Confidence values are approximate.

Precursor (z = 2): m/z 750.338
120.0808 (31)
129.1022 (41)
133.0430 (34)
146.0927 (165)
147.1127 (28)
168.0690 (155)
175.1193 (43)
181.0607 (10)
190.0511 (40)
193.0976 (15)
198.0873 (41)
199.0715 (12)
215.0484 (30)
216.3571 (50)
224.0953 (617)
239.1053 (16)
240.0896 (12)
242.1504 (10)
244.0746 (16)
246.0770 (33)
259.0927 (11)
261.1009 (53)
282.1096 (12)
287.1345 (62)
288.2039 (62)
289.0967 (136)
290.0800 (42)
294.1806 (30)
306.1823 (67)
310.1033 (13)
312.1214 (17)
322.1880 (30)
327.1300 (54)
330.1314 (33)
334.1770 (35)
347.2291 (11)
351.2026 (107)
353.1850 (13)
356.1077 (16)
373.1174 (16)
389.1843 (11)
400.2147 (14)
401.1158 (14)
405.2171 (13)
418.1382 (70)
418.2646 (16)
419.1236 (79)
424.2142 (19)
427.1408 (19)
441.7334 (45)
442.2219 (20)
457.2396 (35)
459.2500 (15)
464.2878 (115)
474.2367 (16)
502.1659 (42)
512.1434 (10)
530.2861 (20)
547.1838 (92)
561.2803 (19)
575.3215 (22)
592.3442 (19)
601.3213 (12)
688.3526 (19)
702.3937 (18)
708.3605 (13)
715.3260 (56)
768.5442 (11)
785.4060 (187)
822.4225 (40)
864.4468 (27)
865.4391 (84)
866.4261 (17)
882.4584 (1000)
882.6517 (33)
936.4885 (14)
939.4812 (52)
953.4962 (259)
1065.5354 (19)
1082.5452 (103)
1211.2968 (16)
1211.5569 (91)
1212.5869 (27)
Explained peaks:
120.0808	F immonium
133.0430	C(cam) immonium
175.1193	y1
259.0927	internal-EE
261.1009	a2
289.0967	b2
290.0800	internal-C[+57.0215]E
312.1214	internal-EEA-H2O
322.1880	y2
330.1314	internal-EEA
353.1850	internal-APPS
401.1158	internal-C[+57.0215]EE-H2O
418.1382	b3
419.1236	internal-C[+57.0215]EE
441.7334	y8 2+
442.2219	y3-NH3
459.2500	y3
530.2861	y4
547.1838	b4
561.2803	internal-PPSAAH
601.3213	y5
688.3526	y6
785.4060	y7
864.4468	y8-H2O
865.4391	y8-NH3
882.4584	y8
953.4962	y9
1082.5452	y10
Ranked matches:
1. [+57.0215]-AC[+57.0215]EEAPPSAAHFR (probable, 90%)
PTMs: carbamidomethylation on the N-terminus and carbamidomethylation on C2; Calculated monoisotopic mass: 1498.6623 Da; Explained intensity: 50%; Cleavages seen: 11 of 12; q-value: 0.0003; Taxon: Mus musculus; Order not shown by the fragments: A1-C2

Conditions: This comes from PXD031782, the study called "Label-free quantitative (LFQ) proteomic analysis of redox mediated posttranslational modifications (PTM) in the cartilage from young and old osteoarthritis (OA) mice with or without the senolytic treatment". Sample organism: Mus musculus. Conditions of this sample: strain: C57BL/6; material: knee joint cartilage; health: osteoarthritis (anterior cruciate ligament transection). Enzyme used for proteolysis: trypsin. The mass spectrometer was Q Exactive HF.